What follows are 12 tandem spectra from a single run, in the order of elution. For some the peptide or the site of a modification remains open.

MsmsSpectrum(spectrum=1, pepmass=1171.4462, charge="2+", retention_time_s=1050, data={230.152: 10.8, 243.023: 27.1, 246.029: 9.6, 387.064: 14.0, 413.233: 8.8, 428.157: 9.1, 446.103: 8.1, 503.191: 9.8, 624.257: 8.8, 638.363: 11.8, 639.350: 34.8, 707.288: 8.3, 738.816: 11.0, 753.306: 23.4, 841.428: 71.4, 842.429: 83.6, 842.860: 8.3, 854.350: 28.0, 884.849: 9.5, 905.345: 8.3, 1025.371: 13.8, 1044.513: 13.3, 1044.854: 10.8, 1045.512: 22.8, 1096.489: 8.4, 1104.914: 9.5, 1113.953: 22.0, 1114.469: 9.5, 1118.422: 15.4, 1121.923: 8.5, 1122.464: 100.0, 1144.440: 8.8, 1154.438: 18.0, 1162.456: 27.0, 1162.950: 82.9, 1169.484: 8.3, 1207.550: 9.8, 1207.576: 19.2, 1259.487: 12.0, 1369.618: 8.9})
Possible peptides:
  ETTC[Carbamidomethyl]SKES[Phospho]NEELTESC[Carbamidomethyl]ETK | very low
  ETTC[Carbamidomethyl]S[Phospho]KESNEELTESC[Carbamidomethyl]ETK | very low
  ET[Phospho]TC[Carbamidomethyl]SKESNEELTESC[Carbamidomethyl]ETK | very low
  ETT[Phospho]C[Carbamidomethyl]SKESNEELTESC[Carbamidomethyl]ETK | very low
Same sequence; the site is what is uncertain.
Neutral mass: 2340.878 Da
Marked peaks (first sequence):
ion	m/z
y2-H2O+	230.152
y5+	624.257
y6+	753.306
y7+	854.350
y9+	1096.489
prec-H3PO4++	1122.464
prec-H2O++	1162.456
prec-NH3++	1162.950

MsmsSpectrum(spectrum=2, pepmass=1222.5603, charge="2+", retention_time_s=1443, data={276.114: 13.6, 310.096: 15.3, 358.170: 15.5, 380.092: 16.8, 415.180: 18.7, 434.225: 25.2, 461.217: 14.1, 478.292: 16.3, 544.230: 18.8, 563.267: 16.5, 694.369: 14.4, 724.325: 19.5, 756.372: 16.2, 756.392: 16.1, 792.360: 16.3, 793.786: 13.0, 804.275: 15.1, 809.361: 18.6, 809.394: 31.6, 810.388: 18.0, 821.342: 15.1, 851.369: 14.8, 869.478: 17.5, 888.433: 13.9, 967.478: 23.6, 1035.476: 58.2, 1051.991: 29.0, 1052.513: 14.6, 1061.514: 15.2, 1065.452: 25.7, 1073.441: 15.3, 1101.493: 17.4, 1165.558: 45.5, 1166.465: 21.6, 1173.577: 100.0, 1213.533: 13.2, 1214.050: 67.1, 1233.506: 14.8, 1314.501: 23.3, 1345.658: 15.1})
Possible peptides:
  REHASIDAQSGAGVPNPSTSAS[Phospho]PK | very low
  REHASIDAQSGAGVPNPSTS[Phospho]ASPK | very low
  REHASIDAQSGAGVPNPS[Phospho]TSASPK | very low
Same sequence; the site is what is uncertain.
Neutral mass: 2443.106 Da
Marked peaks (first sequence):
ion	m/z
b5-H2O+	563.267
b6+	694.369
y8-H3PO4+	756.392
b7-NH3+	792.360
y17-H2O++	809.361
b7+	809.394
y10-H3PO4+	967.478
b22-H3PO4++	1051.991
y10+	1065.452
prec-H3PO4++	1173.577
prec-NH3++	1214.050

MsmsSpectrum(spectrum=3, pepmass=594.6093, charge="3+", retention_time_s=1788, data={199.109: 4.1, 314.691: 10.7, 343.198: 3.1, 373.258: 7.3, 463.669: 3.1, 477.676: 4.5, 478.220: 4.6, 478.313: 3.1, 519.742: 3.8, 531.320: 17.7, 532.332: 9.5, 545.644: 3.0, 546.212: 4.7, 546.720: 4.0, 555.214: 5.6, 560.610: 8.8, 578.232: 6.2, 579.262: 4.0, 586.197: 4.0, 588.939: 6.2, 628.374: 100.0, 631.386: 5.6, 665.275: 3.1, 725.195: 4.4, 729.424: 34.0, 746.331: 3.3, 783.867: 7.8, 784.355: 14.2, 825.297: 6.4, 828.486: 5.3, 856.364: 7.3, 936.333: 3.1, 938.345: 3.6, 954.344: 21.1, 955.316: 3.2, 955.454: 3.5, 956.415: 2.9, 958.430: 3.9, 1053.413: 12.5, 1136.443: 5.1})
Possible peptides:
  TKS[Phospho]PTDDEVTPSAVVR | medium
  TKSPT[Phospho]DDEVTPSAVVR | very low
  T[Phospho]KSPTDDEVTPSAVVR | very low
Same sequence; the site is what is uncertain.
Species: Homo sapiens
Neutral mass: 1780.806 Da
Marked peaks (first sequence):
ion	m/z
internal-PT	199.109
y6++	314.691
y3+	373.258
b8++	477.676
b9-H3PO4++	478.220
y5+	531.320
b5-NH3+	578.232
prec-NH3+++	588.939
y6+	628.374
y7+	729.424
b7+	825.297
y8+	828.486
b8-H3PO4+	856.364
b8-H2O+	936.333
b8+	954.344
b9+	1053.413
b10-H2O+	1136.443

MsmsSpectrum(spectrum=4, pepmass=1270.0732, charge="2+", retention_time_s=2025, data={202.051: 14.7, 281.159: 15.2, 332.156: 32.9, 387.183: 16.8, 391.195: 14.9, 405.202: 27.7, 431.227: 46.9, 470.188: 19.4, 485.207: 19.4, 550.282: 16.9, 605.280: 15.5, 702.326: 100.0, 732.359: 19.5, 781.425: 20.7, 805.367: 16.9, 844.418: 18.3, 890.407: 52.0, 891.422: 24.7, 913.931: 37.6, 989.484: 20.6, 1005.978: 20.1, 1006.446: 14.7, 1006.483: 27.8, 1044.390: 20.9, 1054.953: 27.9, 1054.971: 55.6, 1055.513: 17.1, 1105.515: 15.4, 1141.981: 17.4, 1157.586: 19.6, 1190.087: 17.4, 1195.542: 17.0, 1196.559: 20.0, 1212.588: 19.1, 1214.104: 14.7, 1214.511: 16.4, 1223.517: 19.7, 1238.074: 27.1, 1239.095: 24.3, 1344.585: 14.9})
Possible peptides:
  AM[Oxidation]IVPSSPSKT[Phospho]PEEVSTPAEEEK | low
  AM[Oxidation]IVPSS[Phospho]PSKTPEEVSTPAEEEK | very low
  AM[Oxidation]IVPSSPS[Phospho]KTPEEVSTPAEEEK | very low
  AM[Oxidation]IVPS[Phospho]SPSKTPEEVSTPAEEEK | very low
Same sequence; the site is what is uncertain.
Species: Homo sapiens
Neutral mass: 2538.132 Da
Marked peaks (first sequence):
ion	m/z
y3-H2O+	387.183
y3+	405.202
b4+	431.227
y5+	605.280
y6+	702.326
y8+	890.407
y17-H3PO4++	913.931
y9+	989.484
y19-H3PO4++	1005.978
y18++	1006.446
y19-H3PO4++ iso1	1006.483
y19++	1054.971
y20-H3PO4++	1055.513
b11+	1195.542

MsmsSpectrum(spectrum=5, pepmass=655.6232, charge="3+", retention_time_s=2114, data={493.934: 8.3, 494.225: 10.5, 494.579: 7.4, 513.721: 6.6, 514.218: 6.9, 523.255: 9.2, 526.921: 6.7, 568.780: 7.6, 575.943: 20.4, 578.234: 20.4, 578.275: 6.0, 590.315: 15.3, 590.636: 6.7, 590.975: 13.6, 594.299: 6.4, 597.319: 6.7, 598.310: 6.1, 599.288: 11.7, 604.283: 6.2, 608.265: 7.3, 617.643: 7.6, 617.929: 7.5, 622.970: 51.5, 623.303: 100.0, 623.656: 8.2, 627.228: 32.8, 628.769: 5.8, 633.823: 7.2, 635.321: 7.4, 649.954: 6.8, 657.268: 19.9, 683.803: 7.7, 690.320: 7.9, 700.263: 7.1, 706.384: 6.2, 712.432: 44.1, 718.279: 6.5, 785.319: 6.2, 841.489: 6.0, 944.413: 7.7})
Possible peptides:
  AAFS[Phospho]KDES[Phospho]KEPIVEVR | fairly high
Monoisotopic mass: 1963.8693 Da
Share of listed intensity explained: 53%
Backbone bonds with an ion: 4 of 15
Species: Homo sapiens
Neutral mass: 1963.848 Da
Marked peaks:
ion	m/z
b9-H3PO4++	513.721
b9-H3PO4++ iso1	514.218
y9++	568.780
b10-H3PO4++	578.234
prec-H3PO4+++	622.970
prec-H3PO4+++ iso1	623.303
b10++	627.228
prec-NH3+++	649.954
b6+	700.263
y6+	712.432
y7+	841.489

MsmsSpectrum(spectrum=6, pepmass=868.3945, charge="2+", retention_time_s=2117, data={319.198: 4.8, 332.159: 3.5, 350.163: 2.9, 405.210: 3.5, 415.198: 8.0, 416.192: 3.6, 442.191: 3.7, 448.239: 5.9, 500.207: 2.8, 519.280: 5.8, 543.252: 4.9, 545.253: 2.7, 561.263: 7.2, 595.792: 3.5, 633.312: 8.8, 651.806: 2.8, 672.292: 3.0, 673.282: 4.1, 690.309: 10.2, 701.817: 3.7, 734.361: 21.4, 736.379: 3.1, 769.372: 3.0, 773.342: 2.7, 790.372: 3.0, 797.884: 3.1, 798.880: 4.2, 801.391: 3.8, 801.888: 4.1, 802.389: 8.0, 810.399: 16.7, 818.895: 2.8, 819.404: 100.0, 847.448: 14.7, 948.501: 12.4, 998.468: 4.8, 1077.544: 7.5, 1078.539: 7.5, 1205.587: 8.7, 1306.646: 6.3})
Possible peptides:
  T[Phospho]FTTQETITNAETAK | medium
  TFT[Phospho]TQETITNAETAK | very low
Same sequence; the site is what is uncertain.
Species: Homo sapiens
Neutral mass: 1734.774 Da
Marked peaks (first sequence):
ion	m/z
y3+	319.198
b3-H3PO4+	332.159
y4+	448.239
y5+	519.280
b5-H3PO4+	561.263
y6+	633.312
b6-H3PO4+	690.309
y7+	734.361
y14-NH3++	769.372
prec-H3PO4++	819.404
y8+	847.448
y9+	948.501
y10+	1077.544
y10+ iso1	1078.539
y11+	1205.587
y12+	1306.646

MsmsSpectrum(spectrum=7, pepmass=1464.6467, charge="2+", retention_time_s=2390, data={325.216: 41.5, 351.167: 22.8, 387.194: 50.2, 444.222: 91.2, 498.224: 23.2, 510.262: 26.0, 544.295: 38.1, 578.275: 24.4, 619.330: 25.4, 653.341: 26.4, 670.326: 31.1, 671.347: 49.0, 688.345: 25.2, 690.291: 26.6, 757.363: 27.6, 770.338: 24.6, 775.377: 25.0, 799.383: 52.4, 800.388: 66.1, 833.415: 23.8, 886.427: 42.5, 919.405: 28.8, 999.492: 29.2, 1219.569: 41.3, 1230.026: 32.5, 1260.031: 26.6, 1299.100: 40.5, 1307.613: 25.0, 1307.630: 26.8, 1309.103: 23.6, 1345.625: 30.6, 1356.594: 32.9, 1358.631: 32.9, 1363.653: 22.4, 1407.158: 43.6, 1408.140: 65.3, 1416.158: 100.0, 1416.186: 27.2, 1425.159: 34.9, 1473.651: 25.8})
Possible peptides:
  SEPVKEESSELEQPFAQDTS[Phospho]SVGPDR | low
  SEPVKEESSELEQPFAQDT[Phospho]SSVGPDR | very low
  SEPVKEESSELEQPFAQDTSS[Phospho]VGPDR | very low
Same sequence; the site is what is uncertain.
Neutral mass: 2927.279 Da
Marked peaks (first sequence):
ion	m/z
y3+	387.194
y4+	444.222
b7+	799.383
y8-H3PO4+	800.388
b8+	886.427
y24-H3PO4++	1307.613
y24++	1356.594
y13-H3PO4+	1358.631

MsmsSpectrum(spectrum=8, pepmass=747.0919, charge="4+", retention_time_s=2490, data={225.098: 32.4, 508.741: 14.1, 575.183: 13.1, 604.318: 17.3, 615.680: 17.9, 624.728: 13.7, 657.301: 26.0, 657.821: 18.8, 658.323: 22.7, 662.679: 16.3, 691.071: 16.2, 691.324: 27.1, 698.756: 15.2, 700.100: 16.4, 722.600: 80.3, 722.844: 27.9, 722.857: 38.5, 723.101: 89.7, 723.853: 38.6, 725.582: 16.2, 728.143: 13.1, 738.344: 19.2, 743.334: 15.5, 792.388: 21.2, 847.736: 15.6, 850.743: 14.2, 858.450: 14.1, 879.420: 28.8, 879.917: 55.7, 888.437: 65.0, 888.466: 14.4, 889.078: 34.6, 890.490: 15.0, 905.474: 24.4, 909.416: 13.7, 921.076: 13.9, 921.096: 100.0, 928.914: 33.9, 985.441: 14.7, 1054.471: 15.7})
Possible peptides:
  SHPEVSIEHLGQVVQC[Carbamidomethyl]S[Phospho]REEGLVC[Carbamidomethyl]R | fairly high
Monoisotopic mass: 2984.3634 Da
Share of listed intensity explained: 59%
Backbone bonds with an ion: 6 of 24
Species: Homo sapiens
Neutral mass: 2984.338 Da
Marked peaks:
ion	m/z
b2+	225.098
b9++	508.741
y5+	604.318
y16+++	657.301
b12++	657.821
b12++ iso1	658.323
y23++++	691.071
y23++++ iso1	691.324
prec-H3PO4++++	722.600
prec-H3PO4++++ iso1	722.844
prec-H3PO4++++ iso1	722.857
prec-H3PO4++++ iso2	723.101
b8+	879.420
y15-H3PO4++	879.917
y23+++	921.096
y15++	928.914
y16++	985.441

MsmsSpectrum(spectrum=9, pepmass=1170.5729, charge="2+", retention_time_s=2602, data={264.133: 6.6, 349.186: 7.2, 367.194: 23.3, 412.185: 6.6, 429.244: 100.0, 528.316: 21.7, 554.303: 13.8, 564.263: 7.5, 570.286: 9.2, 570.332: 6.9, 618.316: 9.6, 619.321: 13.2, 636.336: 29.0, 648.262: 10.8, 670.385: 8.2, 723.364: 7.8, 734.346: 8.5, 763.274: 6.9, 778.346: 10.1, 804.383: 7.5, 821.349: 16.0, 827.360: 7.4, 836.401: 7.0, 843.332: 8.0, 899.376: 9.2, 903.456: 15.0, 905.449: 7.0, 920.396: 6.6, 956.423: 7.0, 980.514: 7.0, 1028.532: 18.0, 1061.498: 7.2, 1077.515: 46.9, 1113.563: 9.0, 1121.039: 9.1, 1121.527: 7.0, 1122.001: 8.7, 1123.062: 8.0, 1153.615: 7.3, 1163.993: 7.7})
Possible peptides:
  SVPPATPATPTS[Phospho]PATVDAAVPGAGK | very low
  SVPPATPAT[Phospho]PTSPATVDAAVPGAGK | very low
  SVPPAT[Phospho]PATPTSPATVDAAVPGAGK | very low
Same sequence; the site is what is uncertain.
Neutral mass: 2339.131 Da
Marked peaks (first sequence):
ion	m/z
internal-PPAT	367.194
y5+	429.244
y6+	528.316
y8+	670.385
y23-H3PO4++	1028.532
y23++	1077.515
y13+	1153.615

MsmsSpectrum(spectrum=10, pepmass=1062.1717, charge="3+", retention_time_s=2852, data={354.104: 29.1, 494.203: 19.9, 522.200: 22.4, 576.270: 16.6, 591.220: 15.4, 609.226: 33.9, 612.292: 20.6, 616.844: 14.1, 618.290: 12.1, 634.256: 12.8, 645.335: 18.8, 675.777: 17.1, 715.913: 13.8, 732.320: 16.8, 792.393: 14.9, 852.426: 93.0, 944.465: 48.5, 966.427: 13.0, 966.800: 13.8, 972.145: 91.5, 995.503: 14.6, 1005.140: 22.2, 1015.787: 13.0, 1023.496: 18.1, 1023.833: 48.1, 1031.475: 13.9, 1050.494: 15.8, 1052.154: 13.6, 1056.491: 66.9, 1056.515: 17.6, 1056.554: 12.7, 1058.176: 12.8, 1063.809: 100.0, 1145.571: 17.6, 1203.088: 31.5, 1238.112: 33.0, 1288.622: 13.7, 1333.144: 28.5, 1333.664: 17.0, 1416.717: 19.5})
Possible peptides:
  ATT[Phospho]PASTANSDVATIPTDTPLKEENEGFVK | low
  AT[Phospho]TPASTANSDVATIPTDTPLKEENEGFVK | very low
Same sequence; the site is what is uncertain.
Neutral mass: 3183.493 Da
Marked peaks (first sequence):
ion	m/z
b3+	354.104
a5+	494.203
b5+	522.200
b6-H2O+	591.220
b6+	609.226
b7-H3PO4+	612.292
y11++	645.335
y15++	852.426
y27+++	944.465
prec-NH3+++	1056.491
y21++	1145.571
y23++	1238.112
y24++	1288.622

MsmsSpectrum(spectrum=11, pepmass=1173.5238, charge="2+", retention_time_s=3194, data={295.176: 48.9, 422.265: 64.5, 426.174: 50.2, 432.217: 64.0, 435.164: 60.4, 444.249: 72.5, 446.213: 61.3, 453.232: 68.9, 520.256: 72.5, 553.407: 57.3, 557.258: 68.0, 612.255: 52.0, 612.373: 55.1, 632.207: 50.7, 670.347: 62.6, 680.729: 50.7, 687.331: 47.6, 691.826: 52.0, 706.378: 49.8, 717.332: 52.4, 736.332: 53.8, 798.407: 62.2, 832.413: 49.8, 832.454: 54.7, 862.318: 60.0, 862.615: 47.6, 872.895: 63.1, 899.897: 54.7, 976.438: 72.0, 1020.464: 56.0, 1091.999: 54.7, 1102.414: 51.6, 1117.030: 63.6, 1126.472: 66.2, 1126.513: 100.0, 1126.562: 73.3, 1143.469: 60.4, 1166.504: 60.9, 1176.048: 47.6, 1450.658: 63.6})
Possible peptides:
  IPS[Phospho]AVGYQPTLATDMGTMQER | low
  IPSAVGY[Phospho]QPTLATDMGTMQER | very low
Same sequence; the site is what is uncertain.
Neutral mass: 2345.033 Da
Marked peaks (first sequence):
ion	m/z
y3+	432.217
b7-H3PO4+	670.347
y13-NH3++	717.332
b8-H3PO4+	798.407
y16++	899.897
y18-NH3++	976.438
y13+	1450.658

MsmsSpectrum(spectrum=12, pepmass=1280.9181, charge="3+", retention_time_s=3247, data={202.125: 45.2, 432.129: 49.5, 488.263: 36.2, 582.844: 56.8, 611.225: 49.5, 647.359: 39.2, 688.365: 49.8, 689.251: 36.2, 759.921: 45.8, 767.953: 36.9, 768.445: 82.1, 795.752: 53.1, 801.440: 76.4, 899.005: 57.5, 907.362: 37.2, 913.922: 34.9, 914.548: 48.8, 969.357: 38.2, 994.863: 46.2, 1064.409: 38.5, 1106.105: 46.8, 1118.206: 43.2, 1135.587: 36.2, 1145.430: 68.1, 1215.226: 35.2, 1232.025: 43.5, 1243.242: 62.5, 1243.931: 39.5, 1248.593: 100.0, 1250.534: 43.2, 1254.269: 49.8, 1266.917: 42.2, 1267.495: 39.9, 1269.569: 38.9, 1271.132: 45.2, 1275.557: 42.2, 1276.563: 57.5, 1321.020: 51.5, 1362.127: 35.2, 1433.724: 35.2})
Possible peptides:
  T[Phospho]VSSDGC[Carbamidomethyl]STPSREEGGC[Carbamidomethyl]SLASTPATTLHLLQLSGQR | very low
  TVSS[Phospho]DGC[Carbamidomethyl]STPSREEGGC[Carbamidomethyl]SLASTPATTLHLLQLSGQR | very low
  TVS[Phospho]SDGC[Carbamidomethyl]STPSREEGGC[Carbamidomethyl]SLASTPATTLHLLQLSGQR | very low
  TVSSDGC[Carbamidomethyl]ST[Phospho]PSREEGGC[Carbamidomethyl]SLASTPATTLHLLQLSGQR | very low
Same sequence; the site is what is uncertain.
Neutral mass: 3839.732 Da
Marked peaks (first sequence):
ion	m/z
y10++	582.844
y6+	688.365
b7-H3PO4+	689.251
y14++	767.953
y8+	914.548
b22-NH3++	1145.430
y27++	1433.724

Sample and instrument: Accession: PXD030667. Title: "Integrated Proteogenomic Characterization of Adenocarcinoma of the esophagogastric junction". The biological source of the sample is Homo sapiens. Enzyme: trypsin. Instrument = autoflex.